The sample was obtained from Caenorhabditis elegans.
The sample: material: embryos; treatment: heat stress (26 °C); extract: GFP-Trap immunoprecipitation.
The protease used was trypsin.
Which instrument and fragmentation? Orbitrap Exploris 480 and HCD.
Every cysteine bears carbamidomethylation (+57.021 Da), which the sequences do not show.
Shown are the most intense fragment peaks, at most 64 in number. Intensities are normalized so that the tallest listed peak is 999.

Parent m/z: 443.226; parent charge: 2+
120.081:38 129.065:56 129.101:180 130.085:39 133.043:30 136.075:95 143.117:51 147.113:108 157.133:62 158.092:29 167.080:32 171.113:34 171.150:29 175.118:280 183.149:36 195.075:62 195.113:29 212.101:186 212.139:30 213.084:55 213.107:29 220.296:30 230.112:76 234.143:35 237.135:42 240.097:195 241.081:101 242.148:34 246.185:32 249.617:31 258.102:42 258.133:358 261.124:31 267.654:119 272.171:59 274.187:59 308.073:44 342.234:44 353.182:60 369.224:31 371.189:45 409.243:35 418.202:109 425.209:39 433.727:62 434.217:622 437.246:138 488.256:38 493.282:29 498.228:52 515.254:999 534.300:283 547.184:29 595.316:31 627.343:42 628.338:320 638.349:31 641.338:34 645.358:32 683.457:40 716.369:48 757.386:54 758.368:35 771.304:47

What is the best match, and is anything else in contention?
QELPNER
Estimated probability: 0.98
Could also be: n/a

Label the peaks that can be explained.
175.118  y1
418.202  y3
515.254  y4
258.133  y4²⁺
628.338  y5
757.386  y6
371.189  b3
158.092  y1-NH3
498.228  y4-NH3
249.617  y4-NH3²⁺
240.097  b2-H2O
241.081  b2-NH3
353.182  b3-H2O
230.112  a2
434.217  prec-H2O²⁺
212.101  int(PN)

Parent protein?
Ubiquitin-conjugating enzyme E2 J2 (ubc-15, A0A1T5HUK0), residues 358 to 364.

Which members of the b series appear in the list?
b3.

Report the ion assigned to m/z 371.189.
The peak at m/z 371.189 is b3: the first 3 residues (QEL), charge 1+.

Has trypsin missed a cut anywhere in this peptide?
None present.